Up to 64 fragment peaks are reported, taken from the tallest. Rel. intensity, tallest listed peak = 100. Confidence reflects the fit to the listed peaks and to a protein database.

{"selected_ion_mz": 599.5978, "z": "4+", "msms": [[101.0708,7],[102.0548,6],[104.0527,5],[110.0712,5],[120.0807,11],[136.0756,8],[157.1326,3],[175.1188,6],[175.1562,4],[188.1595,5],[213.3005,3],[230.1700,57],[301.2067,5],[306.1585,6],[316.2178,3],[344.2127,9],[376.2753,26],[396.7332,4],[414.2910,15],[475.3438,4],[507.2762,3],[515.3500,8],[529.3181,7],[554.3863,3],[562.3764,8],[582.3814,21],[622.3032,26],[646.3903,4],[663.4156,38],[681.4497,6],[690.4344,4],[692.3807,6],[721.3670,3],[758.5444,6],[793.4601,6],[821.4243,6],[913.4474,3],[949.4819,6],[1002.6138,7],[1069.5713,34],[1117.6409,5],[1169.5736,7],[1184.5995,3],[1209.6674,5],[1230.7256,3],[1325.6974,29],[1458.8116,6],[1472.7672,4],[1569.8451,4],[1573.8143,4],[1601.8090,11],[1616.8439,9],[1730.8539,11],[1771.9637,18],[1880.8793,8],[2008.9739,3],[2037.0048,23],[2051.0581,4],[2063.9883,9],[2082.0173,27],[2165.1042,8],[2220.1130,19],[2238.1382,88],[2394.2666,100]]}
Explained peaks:
- 376.28: y1
- 758.54: y4
- 1002.61: y6
- 1117.64: y7
- 1230.73: y8
- 1458.81: y10
- 301.21: b1
- 414.29: b2
- 582.38: b4
- 681.45: b5
- 515.35: y2-NH3
- 1569.85: y11-NH3
- 554.39: a4
- 101.07: imm. Q
- 102.05: imm. E
- 230.17: whole tag
ID: (+229.16)-ALPAVQQNNLDEDLIRK(+229.16) (probable, 90%)
Modified residues: a TMT 6/10/11-plex tag on the N-terminus and a TMT 6/10/11-plex tag on K17 | Bonds covered: 10 of 16 | Taxon: Homo sapiens | Observed mass: 2394.362 Da | Order not shown by the fragments: P3-A4, E12-D13, L14-R16

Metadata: Sample from Homo sapiens. The sample: material: esophageal biopsy; multiplexed: Barrett's esophagus, paired adjacent normal and non-Barrett's control biopsies. Enzyme: trypsin. The measurements were made on Q Exactive HF-X. Note that fragments of known charge are reported as if singly charged.